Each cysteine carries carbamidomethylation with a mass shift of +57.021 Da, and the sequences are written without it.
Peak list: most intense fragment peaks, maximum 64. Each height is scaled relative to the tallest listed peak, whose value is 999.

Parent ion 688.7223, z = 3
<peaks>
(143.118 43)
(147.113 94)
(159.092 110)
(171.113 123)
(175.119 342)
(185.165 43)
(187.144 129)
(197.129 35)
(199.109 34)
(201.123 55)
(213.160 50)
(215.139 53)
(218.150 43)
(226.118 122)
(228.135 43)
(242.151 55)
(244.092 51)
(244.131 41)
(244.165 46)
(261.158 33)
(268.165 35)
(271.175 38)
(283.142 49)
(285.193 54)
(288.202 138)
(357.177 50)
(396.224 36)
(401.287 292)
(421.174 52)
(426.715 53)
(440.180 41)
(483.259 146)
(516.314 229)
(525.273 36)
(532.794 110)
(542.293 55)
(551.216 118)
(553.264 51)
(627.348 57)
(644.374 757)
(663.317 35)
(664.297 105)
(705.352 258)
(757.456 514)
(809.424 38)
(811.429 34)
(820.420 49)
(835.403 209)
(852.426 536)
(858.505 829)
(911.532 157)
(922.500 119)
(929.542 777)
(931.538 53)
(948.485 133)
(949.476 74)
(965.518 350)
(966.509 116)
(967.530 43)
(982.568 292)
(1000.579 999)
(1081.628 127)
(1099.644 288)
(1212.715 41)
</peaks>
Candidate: [+43.0058]-LKQEYFLVAATLQDIIR
ID confidence: fair
Could also be: LK[+43.0058]QEYFLVAATLQDIIR - speculative
These differ only in where the modification sits.
Neutral mass: 2063.145 Da
Fragment ions (first sequence): int(VA-CO) (143.118); int(VA) (171.113); y1 (175.119); int(LV-CO) (185.165); int(TL-CO) (187.144); int(TL-H2O) (197.129); int(LV) (213.160); int(TL) (215.139); int(AAT-H2O) (226.118); int(LQ) (242.151); int(QD) (244.092); int(AAT) (244.131); int(FL) (261.158); b2-NH3 (268.165); y2-NH3 (271.175); b2 (285.193); y2 (288.202); int(LQD) (357.177); b3-NH3 (396.224); y3 (401.287); int(QEY) (421.174); b6^2+ (426.715); int(EYF) (440.180); b7^2+ (483.259); y4 (516.314); b4-NH3 (525.273); b8^2+ (532.794); b4 (542.293); int(EYFL) (553.264); y5-NH3 (627.348); y5 (644.374); b5 (705.352); y6 (757.456); b6-NH3 (835.403); b6 (852.426); y7 (858.505); y8-H2O (911.532); y8 (929.542); b7-NH3 (948.485); b7 (965.518); y9-H2O (982.568); y9 (1000.579); y10-H2O (1081.628); y10 (1099.644); y11 (1212.715)

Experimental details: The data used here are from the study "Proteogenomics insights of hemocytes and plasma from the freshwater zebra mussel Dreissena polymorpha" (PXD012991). The sample derives from Dreissena polymorpha. The protein sample was treated with trypsin for digestion. What were the spectra measured on? Q Exactive.